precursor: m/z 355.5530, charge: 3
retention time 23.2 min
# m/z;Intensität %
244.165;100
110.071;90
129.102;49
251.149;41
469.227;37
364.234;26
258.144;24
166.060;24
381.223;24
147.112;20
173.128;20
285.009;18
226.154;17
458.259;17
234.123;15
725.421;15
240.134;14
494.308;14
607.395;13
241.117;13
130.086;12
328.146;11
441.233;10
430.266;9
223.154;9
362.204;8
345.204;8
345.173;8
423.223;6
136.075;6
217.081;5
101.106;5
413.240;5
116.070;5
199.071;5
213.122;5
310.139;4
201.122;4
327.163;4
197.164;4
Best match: KESIIIHPK (confidence 99%)
Formula: C49H85N13O13
Precursor mass error: -1.7 ppm
Intensity explained: 78%
Cleavages seen: 7 of 8
Protein match: Selenium-dependent molybdenum hydroxylase 1 (HMPREF9195_00863, A0AA87NTT9)
Position in protein: 437-445
Neutral mass: 1063.637 Da
Order not shown by the fragments: K1-E2
Annotated peaks: a1 101.106 | immonium H 110.071 | y1-H2O 129.102 | y1-NH3 130.086 | y1 147.112 | int SI-CO 173.128 | int ES-H2O 199.071 | int SI 201.122 | int ES 217.081 | int IH-CO 223.154 | y2-H2O 226.154 | b2-H2O 240.134 | b2-NH3 241.117 | y2 244.165 | int IH 251.149 | b2 258.144 | b3-H2O 327.163 | b3-NH3 328.146 | b3 345.173 | int IIH 364.234 | y3 381.223 | a4 430.266 | b4-NH3 441.233 | b4 458.259 | y4 494.308 | y5 607.395

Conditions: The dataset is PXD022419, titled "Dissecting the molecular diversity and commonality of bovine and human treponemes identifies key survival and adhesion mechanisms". Recorded for this sample: material: cell pellet. Digestion of the proteins employed trypsin. Recorded on Q Exactive.